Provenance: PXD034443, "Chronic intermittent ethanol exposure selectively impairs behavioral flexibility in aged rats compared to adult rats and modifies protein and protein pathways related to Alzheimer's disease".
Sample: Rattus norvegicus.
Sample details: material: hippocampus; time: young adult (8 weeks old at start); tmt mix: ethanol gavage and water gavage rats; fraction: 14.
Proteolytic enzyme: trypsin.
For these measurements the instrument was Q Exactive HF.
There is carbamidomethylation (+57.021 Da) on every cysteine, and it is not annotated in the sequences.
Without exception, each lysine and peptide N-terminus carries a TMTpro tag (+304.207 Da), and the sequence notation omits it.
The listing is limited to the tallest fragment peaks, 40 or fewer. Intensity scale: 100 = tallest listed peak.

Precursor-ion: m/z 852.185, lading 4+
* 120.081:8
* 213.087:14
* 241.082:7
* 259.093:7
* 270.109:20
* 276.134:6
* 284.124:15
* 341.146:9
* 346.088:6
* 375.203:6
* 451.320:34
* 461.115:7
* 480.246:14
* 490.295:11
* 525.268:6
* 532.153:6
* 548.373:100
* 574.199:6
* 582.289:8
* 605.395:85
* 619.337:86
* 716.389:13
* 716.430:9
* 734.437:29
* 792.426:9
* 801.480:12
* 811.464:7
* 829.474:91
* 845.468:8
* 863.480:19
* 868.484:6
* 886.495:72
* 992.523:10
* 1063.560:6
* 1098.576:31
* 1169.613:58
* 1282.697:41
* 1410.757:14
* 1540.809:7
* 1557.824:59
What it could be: {"GQEPLGPDALQFVLLDDDDAEEEGPK": "99%"}
Modifications: only the fixed ones; Monoisotopic mass: 3404.7121 Da; Intensity explained: 97%; Bond coverage: 17 of 25; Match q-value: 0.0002; Measured neutral mass: 3404.711 Da
Peak labels:
120.08 F immonium
213.09 int(PD)
241.08 int(EE-H2O)
259.09 int(EE)
270.11 int(GPD)
276.13 int(QF)
284.12 int(PDA)
341.15 int(GPDA)
346.09 int(DDD)
375.20 int(QFV)
451.32 y1
461.12 int(DDDD)
480.25 int(PLGPD)
490.30 b2
525.27 int(PDALQ)
548.37 y2
605.40 y3
619.34 b3
716.39 b4
716.43 y4-H2O
734.44 y4
801.48 a5
811.46 b5-H2O
829.47 b5
845.47 y5-H2O
863.48 y5
868.48 b6-H2O
886.50 b6
992.52 y6
1063.56 y7
1098.58 b8
1169.61 b9
1282.70 b10
1410.76 b11
1540.81 b12-NH3
1557.82 b12